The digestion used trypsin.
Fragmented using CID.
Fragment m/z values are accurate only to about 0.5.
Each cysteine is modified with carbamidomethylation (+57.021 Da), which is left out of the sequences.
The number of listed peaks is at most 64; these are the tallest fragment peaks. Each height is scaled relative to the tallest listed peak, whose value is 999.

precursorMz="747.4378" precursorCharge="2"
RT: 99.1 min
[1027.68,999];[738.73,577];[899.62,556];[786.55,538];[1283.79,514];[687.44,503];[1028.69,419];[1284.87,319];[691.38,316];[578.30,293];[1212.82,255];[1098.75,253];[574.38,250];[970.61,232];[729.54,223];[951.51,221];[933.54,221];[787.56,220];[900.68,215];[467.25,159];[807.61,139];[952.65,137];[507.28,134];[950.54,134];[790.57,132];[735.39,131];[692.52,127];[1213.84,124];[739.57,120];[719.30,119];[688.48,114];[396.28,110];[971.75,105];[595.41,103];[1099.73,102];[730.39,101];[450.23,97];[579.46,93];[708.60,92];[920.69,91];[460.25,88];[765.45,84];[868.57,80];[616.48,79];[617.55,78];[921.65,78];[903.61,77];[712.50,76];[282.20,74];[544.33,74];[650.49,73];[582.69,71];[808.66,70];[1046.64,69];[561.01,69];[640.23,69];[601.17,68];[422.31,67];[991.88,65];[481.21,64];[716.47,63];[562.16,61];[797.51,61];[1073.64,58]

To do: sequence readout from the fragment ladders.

The precursor ion at m/z 747.4378 carries charge 2+, so its neutral mass is 1492.861 Da.

Series: y; read from: C-terminus; start: water plus a proton (19.018):
y(n) 460.25: +441.23 = a stretch of undetermined residues
y(n) 574.38: +114.13 = N
y(n) 687.44: +113.06 = L/I
y(n) 786.55: +99.11 = V
y(n) 899.62: +113.07 = L/I
y(n) 970.61: +70.99 = A
y(n) 1027.68: +57.07 = G
y(n) 1098.75: +71.07 = A
y(n) 1212.82: +114.07 = N
y(n) 1283.79: +70.97 = A
Subtracting the last y ion from MH+: 210.08 = a gap, perhaps L/I + P

The b series is read from the N-terminus and starts from a proton (1.007):
b(n) 282.20: +281.19 = a stretch of undetermined residues
b(n) 396.28: +114.08 = N
b(n) 467.25: +70.97 = A
b(n) 595.41: +128.16 = a gap, perhaps K/Q, or A + G
b(n) 708.60: +113.19 = L/I
b(n) 807.61: +99.01 = V
b(n) 920.69: +113.08 = L/I

Sequence with mass gaps: [210.08]ANAGALVLN[441.23]. L = Leu or Ile.

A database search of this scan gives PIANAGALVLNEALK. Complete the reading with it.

210.08 Da is PI, whose residues add up to 210.137.
441.23 Da is EALK, whose residues add up to 441.259.
Calculated mass 1492.861 Da; observed 1492.861 Da.

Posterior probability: 99%
Peak labels:
1027.68	y10
738.73	precursor-H2O²⁺
899.62	y8
786.55	y7
1283.79	y13
687.44	y6
1028.69	y10 M+1
1284.87	y13 M+1
691.38	b8-NH3
578.30	b7-NH3
1212.82	y12
1098.75	y11
574.38	y5
970.61	y9
787.56	y7 M+1
900.68	y8 M+1
467.25	b5
807.61	b9
507.28	b6-NH3
790.57	b9-NH3
692.52	b8-NH3 M+1
1213.84	y12 M+1
688.48	y6 M+1
396.28	b4
971.75	y9 M+1
595.41	b7
1099.73	y11 M+1
450.23	b5-NH3 or y8²⁺
579.46	b7-NH3 M+1
708.60	b8
920.69	b10
460.25	y4
903.61	b10-NH3
282.20	b3
808.66	b9 M+1